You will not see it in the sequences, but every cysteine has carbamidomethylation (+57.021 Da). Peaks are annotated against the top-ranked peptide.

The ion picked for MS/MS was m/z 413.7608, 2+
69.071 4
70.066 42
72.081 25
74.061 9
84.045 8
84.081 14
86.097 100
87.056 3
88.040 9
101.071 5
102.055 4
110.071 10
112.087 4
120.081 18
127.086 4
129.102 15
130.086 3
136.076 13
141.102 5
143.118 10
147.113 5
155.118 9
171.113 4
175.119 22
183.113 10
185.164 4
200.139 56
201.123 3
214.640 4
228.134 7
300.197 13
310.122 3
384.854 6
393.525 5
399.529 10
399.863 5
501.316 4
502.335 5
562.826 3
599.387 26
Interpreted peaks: 70.066 (imm(P)) | 74.061 (imm(T)) | 86.097 (imm(L/I)) | 87.056 (a_1) | 112.087 (imm(R-NH3)) | 175.119 (y_1) | 200.139 (a_2) | 228.134 (b_2) | 300.197 (y_5^2) | 502.335 (y_4) | 599.387 (y_5)
Best hit: NIPTIIR
Conf.: moderate, 70%

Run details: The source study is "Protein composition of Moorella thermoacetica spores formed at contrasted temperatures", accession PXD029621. The sample derives from Moorella thermoacetica ATCC 39073. Experimental condition: strain: ATCC 39073; material: spores; treatment: sporulation at 55 °C; medium: meat liver agar; extract: total spore protein extract. Proteins were cut into peptides with trypsin. Mass spectrometer Exactive Plus, fragmentation HCD.